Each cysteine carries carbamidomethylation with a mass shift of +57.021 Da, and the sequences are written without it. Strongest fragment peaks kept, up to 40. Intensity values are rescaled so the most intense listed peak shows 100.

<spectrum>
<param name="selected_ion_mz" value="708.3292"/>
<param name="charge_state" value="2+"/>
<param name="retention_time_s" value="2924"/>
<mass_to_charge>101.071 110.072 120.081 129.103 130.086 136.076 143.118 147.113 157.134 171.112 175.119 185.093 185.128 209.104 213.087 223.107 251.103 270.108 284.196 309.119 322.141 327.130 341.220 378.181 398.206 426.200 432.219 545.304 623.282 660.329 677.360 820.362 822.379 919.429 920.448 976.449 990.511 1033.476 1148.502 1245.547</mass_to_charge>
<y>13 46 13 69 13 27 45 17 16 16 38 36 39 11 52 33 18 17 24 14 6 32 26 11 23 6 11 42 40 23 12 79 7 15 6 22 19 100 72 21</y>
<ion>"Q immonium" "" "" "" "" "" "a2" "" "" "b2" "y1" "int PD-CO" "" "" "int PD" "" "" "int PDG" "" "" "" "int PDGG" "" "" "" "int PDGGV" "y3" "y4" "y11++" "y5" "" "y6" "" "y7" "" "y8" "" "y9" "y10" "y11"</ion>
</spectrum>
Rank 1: GIPDGGVCDLQER
Estimated confidence: fairly confident, 90%
Not ruled out: none
Chemical formula: C57H94N18O22S
Calculated mass: 1414.6511 Da
Error: -5.1 ppm
Share of listed intensity explained: 60%
Bond coverage: 10 of 12
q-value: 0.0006
Order not shown by the fragments: G1-I2, Q11-E12

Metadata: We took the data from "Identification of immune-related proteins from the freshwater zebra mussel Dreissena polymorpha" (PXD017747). The sample was prepared from Dreissena polymorpha. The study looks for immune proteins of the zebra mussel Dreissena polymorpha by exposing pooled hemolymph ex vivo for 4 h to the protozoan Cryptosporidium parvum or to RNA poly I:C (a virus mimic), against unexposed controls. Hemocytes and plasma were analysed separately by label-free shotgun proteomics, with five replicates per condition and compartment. Proteolysis was carried out with trypsin. Measured on Q Exactive HF.